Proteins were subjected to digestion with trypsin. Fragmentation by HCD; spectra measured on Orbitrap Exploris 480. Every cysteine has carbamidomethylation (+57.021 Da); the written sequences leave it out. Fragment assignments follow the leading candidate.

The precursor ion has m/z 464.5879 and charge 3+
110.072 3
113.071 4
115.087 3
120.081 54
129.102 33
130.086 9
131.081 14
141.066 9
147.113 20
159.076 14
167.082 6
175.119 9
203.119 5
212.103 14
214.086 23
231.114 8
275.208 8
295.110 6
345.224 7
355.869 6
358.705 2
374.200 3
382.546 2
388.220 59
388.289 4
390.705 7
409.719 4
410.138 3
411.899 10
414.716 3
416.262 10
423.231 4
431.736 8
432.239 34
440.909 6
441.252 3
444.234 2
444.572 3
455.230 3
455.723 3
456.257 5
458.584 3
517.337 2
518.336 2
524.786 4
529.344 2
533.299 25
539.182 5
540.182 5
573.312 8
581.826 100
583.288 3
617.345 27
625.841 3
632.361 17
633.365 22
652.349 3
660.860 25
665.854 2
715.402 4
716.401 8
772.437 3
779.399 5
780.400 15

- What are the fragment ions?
  175.12 [y_1], 345.22 [y_3], 416.26 [y_4], 529.34 [y_5], 772.44 [y_7], 533.30 [y_9++], 581.83 [y_10++], 388.22 [y_10+++], 617.35 [y_11++], 411.90 [y_11+++], 660.86 [y_12++], 440.91 [y_12+++], 159.08 [b_2], 456.26 [y_8-NH3++], 524.79 [y_9-NH3++], 573.31 [y_10-NH3++], 652.35 [y_12-NH3++], 141.07 [b_2-H2O], 212.10 [b_3-H2O], 131.08 [a_2], 458.58 [prec-H2O+++], 110.07 [imm H]

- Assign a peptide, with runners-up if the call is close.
  ASAPHRENLAAVR
ID confidence: 0.99